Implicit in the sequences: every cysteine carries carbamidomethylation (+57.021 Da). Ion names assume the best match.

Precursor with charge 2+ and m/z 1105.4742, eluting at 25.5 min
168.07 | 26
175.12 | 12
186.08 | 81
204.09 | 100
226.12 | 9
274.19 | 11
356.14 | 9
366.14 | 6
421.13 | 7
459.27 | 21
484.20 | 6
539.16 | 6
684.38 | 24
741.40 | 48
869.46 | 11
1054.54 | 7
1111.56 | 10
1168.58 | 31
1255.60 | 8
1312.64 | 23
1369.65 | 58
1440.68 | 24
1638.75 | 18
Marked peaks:
ion	m/z
y1 +R	175.12
y2 +V	274.19
y4 +GQ	459.27
y6 +PQ	684.38
y7 +G	741.40
y8 +Q	869.46
y10 +GQ	1054.54
y11 +G	1111.56
y12 +G	1168.58
y13 +S	1255.60
y14 +G	1312.64
y15 +G	1369.65
y16 +A	1440.68
y18-CH4SO	1638.75
PQ internal	226.12
Match: MAM(ox)SADM(ox)AGGSGGGQQGPQGQVR [50%]; M(ox)AM(ox)SADMAGGSGGGQQGPQGQVR [35%]; M(ox)AMSADM(ox)AGGSGGGQQGPQGQVR [15%]
Same sequence; the site is what is uncertain.
Source protein: Uncharacterized protein (DPMN_108715, A0A9D4K9F4); Position in protein: 729-751; Organism: Dreissena polymorpha

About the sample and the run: The sample originates from Dreissena polymorpha. Protease: trypsin. Which instrument? Q Exactive HF.